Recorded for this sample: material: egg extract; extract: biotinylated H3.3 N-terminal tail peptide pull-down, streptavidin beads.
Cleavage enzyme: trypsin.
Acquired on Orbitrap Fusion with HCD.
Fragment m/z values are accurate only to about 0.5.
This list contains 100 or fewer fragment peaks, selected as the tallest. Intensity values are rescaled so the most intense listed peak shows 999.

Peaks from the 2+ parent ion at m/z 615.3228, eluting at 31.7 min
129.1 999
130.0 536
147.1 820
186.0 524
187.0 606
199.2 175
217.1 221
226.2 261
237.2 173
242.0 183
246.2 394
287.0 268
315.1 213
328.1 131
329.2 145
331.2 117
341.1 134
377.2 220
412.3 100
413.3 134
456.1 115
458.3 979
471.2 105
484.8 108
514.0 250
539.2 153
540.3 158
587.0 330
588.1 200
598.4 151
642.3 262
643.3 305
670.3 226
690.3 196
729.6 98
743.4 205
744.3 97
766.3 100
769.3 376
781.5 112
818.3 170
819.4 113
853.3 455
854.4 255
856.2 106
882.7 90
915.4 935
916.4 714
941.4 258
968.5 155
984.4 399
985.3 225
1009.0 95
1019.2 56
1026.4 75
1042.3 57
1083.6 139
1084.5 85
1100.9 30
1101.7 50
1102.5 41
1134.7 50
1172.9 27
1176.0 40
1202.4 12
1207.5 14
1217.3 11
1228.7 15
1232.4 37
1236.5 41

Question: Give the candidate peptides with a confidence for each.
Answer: GAGEPKCPLMVK (very high)

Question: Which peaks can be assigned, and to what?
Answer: 147.1 -> y_1; 246.2 -> y_2; 377.2 -> y_3; 690.3 -> y_6; 818.3 -> y_7; 915.4 -> y_8; 458.3 -> y_8++; 1101.7 -> y_10; 587.0 -> y_11++; 129.1 -> b_2; 186.0 -> b_3; 315.1 -> b_4; 412.3 -> b_5; 540.3 -> b_6; 643.3 -> b_7; 853.3 -> b_9; 984.4 -> b_10; 1026.4 -> y_9-H2O; 287.0 -> a_4; 1083.6 -> b_11 or y_10-H2O; 819.4 -> y_7 13C; 854.4 -> b_9 13C; 985.3 -> b_10 13C; 1102.5 -> y_10 13C

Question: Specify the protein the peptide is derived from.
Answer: Transthyretin (TTR, O46375, Bos taurus), residues 24 to 35.

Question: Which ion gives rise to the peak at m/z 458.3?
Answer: For m/z 458.3, the assignment is y_8++: the last 8 residues (PKCPLMVK), charge 2+.

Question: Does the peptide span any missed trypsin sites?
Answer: Missed cleavages: 1; C-terminal to K6.